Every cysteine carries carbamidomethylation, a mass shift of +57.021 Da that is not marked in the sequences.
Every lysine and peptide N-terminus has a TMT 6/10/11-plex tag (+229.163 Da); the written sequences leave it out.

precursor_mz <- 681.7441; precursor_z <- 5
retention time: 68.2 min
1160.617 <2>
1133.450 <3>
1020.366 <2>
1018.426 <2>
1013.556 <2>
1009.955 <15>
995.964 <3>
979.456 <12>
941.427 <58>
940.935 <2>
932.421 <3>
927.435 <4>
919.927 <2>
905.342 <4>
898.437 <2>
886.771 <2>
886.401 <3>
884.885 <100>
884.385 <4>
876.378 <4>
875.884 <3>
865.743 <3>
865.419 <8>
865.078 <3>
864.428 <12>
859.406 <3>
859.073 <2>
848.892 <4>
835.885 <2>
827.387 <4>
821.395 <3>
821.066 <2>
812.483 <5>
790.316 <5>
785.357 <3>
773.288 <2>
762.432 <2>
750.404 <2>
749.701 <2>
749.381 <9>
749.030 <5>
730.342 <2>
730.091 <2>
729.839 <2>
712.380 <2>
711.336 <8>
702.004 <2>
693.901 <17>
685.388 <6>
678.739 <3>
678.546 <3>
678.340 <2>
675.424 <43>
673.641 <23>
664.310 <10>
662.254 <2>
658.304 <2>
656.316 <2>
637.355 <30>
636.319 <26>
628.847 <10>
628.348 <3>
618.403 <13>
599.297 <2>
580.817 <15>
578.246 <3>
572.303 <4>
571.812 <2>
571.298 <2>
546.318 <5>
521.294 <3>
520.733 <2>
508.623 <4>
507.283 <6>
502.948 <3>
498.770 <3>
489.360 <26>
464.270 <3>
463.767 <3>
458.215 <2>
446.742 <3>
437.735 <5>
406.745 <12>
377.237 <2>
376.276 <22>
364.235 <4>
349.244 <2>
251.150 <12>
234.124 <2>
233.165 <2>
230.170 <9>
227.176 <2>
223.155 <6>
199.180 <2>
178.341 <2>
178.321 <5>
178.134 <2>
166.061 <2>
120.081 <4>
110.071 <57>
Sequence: FSGDLDDQTCREDLHILFSNHGEIK (confidence 0.99)
Mods: only the fixed ones
Molecular formula: C142[13C]8H232N38[15N]2O48S
Calculated monoisotopic mass: 3403.6872 Da
Mass error: -0.9 ppm
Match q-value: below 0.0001
Protein: Lupus La protein (SSB, P05455)
Location: 236-260
Organism: Homo sapiens
Marked peaks: b13++ 884.885; b14++ 941.427; immonium H 110.071; y4 675.424; y9++ 637.355; b4 636.319; y2 489.360; b15+++ 673.641; y1 376.276; y10++ 693.901; b15++ 1009.955; y8++ 580.817; y3 618.403; y5++ 406.745; b6 864.428; b7 979.456; LH internal 251.150; y9-NH3++ 628.847; cleaved tag 230.170; b16+++ 711.336; b20+++ M+1 865.419; y10-NH3++ 685.388; y7++ 507.283; LH-CO internal 223.155; y5 812.483; b17+++ 749.030; y12+++ 546.318; y11+++ 508.623; y8-NH3++ 572.303; b13-NH3++ 876.378; LHI internal 364.235; immonium F 120.081; y9-H2O++ 628.348; b20+++ 865.078; b14-H2O++ 932.421; b13-H2O++ 875.884; parent-NH3^5 M+1 678.546; y7-NH3++ 498.770; b2 464.270; y6++ 463.767; b3 521.294; b1 377.237; y7 1013.556; parent-NH3^5 678.340; y8-H2O++ 571.812; y8 1160.617; IL-CO internal 199.180; IL internal 227.176; a1 349.244; y11++ 762.432

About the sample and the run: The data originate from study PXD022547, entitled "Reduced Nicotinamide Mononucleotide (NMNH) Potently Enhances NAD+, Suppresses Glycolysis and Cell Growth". The sample is from Homo sapiens. Sample conditions: material: cultured cells. The sample was digested using trypsin. Instrument and fragmentation method: Orbitrap Fusion Lumos, HCD.